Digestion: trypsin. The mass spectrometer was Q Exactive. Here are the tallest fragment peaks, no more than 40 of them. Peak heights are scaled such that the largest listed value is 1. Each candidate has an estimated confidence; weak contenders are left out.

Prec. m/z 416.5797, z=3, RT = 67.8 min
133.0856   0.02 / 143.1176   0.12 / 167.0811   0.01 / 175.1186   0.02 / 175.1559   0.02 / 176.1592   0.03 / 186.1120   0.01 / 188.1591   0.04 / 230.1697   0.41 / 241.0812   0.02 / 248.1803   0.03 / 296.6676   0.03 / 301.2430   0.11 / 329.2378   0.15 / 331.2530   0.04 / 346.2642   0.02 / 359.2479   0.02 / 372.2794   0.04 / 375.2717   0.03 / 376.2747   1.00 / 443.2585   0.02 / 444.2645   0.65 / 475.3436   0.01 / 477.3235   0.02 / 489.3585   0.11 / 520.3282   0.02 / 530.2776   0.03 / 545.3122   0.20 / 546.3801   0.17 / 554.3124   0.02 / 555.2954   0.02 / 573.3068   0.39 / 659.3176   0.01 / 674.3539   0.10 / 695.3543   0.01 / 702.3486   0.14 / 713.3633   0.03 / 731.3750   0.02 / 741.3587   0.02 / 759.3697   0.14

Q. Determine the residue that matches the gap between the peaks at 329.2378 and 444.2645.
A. Spacing 115.0267 -> aspartate (D), residue mass 115.0269.

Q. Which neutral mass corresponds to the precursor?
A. 1246.717 Da, found by subtracting 1.00728 from the m/z and multiplying the difference by 3.

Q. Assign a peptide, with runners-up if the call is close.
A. (+229.16)-VDEEGLK(+229.16)
Probability: 99%

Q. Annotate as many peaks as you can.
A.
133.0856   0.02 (unknown) / 143.1176   0.12 (unknown) / 167.0811   0.01 (unknown) / 175.1186   0.02 (unknown) / 175.1559   0.02 (unknown) / 176.1592   0.03 (unknown) / 186.1120   0.01 (unknown) / 188.1591   0.04 (unknown) / 230.1697   0.41 (whole tag) / 241.0812   0.02 (unknown) / 248.1803   0.03 (unknown) / 296.6676   0.03 (unknown) / 301.2430   0.11 (a(1)+) / 329.2378   0.15 (b(1)+) / 331.2530   0.04 (unknown) / 346.2642   0.02 (unknown) / 359.2479   0.02 (y(1)-NH3+) / 372.2794   0.04 (unknown) / 375.2717   0.03 (unknown) / 376.2747   1.00 (y(1)+) / 443.2585   0.02 (unknown) / 444.2645   0.65 (b(2)+) / 475.3436   0.01 (unknown) / 477.3235   0.02 (unknown) / 489.3585   0.11 (y(2)+) / 520.3282   0.02 (unknown) / 530.2776   0.03 (unknown) / 545.3122   0.20 (a(3)+) / 546.3801   0.17 (y(3)+) / 554.3124   0.02 (unknown) / 555.2954   0.02 (b(3)-H2O+) / 573.3068   0.39 (b(3)+) / 659.3176   0.01 (unknown) / 674.3539   0.10 (a(4)+) / 695.3543   0.01 (unknown) / 702.3486   0.14 (b(4)+) / 713.3633   0.03 (unknown) / 731.3750   0.02 (a(5)+) / 741.3587   0.02 (b(5)-H2O+) / 759.3697   0.14 (b(5)+)

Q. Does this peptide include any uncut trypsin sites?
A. No.